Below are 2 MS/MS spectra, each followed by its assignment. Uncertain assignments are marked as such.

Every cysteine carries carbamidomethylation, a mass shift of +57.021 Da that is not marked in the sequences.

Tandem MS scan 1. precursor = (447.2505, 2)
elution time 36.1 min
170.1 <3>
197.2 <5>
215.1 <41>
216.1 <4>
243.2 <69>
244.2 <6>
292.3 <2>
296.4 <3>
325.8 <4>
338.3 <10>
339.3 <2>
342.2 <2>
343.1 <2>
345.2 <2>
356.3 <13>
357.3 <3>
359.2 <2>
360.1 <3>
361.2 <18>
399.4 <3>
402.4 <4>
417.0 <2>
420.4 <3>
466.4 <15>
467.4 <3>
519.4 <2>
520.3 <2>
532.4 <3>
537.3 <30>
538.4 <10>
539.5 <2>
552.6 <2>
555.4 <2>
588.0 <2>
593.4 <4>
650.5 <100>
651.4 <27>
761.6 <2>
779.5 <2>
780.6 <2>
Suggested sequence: LELAQYR as its M+1 isotope
Conf.: fairly high, 85%
Runners-up: NEIRHPK (very low, 10%)
Calculated mass: 891.4814 Da | Share of listed intensity explained: 77% | Observed mass: 892.486 Da (M+1 peak)
Peak assignments (top candidate): a(2)+ = 215.1 | b(2)+ = 243.2 | y(5)++ = 325.8 | y(2)+ or b(3)-H2O+ = 338.3 | b(3)+ = 356.3 | b(3)+ isotope = 357.3 | y(3)+ = 466.4 | y(3)+ isotope = 467.4 | y(4)-H2O+ = 519.4 | y(4)+ = 537.3 | b(5)+ = 555.4 | y(5)+ = 650.5 | y(5)+ isotope = 651.4 | y(6)-H2O+ = 761.6 | y(6)+ = 779.5

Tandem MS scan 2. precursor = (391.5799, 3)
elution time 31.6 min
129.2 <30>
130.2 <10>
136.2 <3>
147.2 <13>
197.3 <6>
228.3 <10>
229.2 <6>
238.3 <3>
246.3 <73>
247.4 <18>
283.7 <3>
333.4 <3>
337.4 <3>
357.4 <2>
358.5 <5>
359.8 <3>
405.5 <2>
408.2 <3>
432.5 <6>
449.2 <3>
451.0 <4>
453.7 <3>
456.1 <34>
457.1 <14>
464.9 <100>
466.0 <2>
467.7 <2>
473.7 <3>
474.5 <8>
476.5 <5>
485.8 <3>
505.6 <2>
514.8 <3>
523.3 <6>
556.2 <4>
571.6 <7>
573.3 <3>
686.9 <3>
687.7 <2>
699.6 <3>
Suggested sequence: KDDKLLSLLK
Conf.: medium, 80%
Runners-up: KLTLDKLDVK (very low, 5%)
Observed mass: 1171.718 Da
Peak assignments (top candidate): y(1)-H2O+ = 129.2 | y(1)+ = 147.2 | b(6)++ = 357.4 | y(8)++ = 464.9 | y(5)+ = 573.3

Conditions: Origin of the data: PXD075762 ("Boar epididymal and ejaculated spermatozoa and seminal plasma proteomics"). Species: Sus scrofa domesticus. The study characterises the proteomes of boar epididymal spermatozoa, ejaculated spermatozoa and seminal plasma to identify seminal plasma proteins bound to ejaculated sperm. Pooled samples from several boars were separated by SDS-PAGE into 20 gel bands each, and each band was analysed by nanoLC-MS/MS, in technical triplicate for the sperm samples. Sample details: strain: Pietrain; material: epididymal spermatozoa; health: mature fertile; fraction: gel band 19; extract: SDS extraction, SDS-PAGE in-gel tryptic digest. Proteolysis was carried out with trypsin. Recorded with CID fragmentation (instrument: LTQ Orbitrap Velos). Fragment m/z values are accurate only to about 0.5.